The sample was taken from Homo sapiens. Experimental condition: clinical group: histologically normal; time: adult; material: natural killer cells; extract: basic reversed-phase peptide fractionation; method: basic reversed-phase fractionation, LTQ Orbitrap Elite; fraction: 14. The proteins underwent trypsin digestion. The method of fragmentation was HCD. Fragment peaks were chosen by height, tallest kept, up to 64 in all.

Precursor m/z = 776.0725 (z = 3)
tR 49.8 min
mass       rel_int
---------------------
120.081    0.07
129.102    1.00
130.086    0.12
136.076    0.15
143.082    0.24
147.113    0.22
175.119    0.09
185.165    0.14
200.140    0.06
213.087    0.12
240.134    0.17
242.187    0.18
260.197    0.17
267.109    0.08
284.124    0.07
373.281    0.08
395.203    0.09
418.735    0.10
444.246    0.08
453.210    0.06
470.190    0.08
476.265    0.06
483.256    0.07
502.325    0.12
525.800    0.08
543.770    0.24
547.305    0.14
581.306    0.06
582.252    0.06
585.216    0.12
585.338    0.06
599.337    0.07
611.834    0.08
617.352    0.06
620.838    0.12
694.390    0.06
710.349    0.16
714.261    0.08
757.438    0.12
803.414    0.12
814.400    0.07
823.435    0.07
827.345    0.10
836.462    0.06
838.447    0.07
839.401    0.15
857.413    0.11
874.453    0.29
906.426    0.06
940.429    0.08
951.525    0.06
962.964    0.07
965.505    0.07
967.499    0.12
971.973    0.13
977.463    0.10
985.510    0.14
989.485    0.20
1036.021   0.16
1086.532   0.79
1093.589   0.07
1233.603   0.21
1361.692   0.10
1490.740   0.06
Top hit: [Carbamyl]-VLKDSLHEKFPDAGEDELLK
Confidence in the match: confident, 99%
PTMs: carbamylation on the N-terminus
Formula: C103H164N26O35
Calculated mass: 2325.1852 Da
Precursor mass error: +4.5 ppm
Intensity explained: 72%
Backbone bonds with an ion: 16 of 19
From protein: Ras GTPase-activating-like protein IQGAP1 (IQGAP1, P46940)
Protein positions: 1166-1185
Organism: Homo sapiens
Ions assigned: F immonium 120.081, y1-H2O 129.102, y1-NH3 130.086, b1 143.082, y1 147.113, internal PD 213.087, y2-H2O 242.187, y2 260.197, internal HE 267.109, internal PDA 284.124, y3 373.281, internal HEK 395.203, b7²⁺ 418.735, internal LKDS 444.246, internal DSLH 453.210, internal PDAGE 470.190, b8²⁺ 483.256, y4 502.325, y10²⁺ 543.770, b9²⁺ 547.305, internal PDAGED 585.216, y5-H2O 599.337, b10-H2O²⁺ 611.834, y5 617.352, b10²⁺ 620.838, y7 803.414, y14²⁺ 814.400, b7 836.462, y8 874.453, y17-H2O²⁺ 962.964, b8 965.505, y17²⁺ 971.973, b17²⁺ 977.463, y9 989.485, y18²⁺ 1036.021, y10 1086.532, y11 1233.603, y12 1361.692, y13 1490.740